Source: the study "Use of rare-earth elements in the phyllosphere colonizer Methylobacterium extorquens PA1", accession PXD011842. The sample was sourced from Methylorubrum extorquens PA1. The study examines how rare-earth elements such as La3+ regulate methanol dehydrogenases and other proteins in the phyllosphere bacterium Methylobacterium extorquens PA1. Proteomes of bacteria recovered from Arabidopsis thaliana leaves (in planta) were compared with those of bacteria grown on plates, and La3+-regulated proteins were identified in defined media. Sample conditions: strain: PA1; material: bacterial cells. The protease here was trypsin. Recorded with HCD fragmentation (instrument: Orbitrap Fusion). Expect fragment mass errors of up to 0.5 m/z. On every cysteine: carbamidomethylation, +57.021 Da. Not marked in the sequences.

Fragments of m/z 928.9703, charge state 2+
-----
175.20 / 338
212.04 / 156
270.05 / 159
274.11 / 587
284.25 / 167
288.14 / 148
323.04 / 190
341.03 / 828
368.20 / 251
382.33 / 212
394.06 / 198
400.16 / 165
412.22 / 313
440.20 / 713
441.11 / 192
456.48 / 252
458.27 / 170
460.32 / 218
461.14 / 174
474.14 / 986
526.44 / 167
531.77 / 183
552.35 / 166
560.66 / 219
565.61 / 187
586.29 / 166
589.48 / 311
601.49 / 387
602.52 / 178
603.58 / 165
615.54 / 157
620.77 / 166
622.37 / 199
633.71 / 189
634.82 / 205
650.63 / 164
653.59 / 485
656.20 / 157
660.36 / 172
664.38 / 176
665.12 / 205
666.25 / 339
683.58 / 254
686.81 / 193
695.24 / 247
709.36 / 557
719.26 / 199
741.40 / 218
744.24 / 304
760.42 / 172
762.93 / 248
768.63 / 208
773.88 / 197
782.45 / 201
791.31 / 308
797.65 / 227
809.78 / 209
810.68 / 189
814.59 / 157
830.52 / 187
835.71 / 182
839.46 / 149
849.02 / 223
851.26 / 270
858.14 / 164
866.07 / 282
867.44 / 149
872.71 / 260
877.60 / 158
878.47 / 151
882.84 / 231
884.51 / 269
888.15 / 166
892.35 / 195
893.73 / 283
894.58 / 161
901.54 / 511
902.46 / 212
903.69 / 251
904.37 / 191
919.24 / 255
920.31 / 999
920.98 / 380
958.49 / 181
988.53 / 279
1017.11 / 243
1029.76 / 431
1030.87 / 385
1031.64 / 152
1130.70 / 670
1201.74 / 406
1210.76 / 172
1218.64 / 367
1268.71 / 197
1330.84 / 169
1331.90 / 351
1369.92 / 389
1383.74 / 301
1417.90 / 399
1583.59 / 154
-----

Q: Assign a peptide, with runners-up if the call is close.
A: (pyro)-QQTVSEATAQKIDAEVR [confident]

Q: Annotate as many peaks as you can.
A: 175.20 is y1, 274.11 is y2, 474.14 is y4, 589.48 is y5, 830.52 is y7, 958.49 is y8, 1029.76 is y9, 1130.70 is y10, 1201.74 is y11, 601.49 is y11²⁺, 1330.84 is y12, 666.25 is y12²⁺, 1417.90 is y13, 809.78 is y15²⁺, 341.03 is b3, 440.20 is b4, 656.20 is b6, 1268.71 is b12, 1383.74 is b13, 212.04 is a2, 709.36 is b7-H2O or y13²⁺, 920.31 is parent-H2O²⁺, 441.11 is b4+i

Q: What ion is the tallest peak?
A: It is parent-H2O²⁺ at m/z 920.31: the whole peptide after loss of water.

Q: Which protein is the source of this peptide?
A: ATP-dependent zinc metalloprotease FtsH (ftsH, A0A1S1P8X0), residues 538 to 554.

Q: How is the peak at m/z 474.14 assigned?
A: Peak at m/z 474.14, assigned y4: the last 4 residues (AEVR), charge 1+.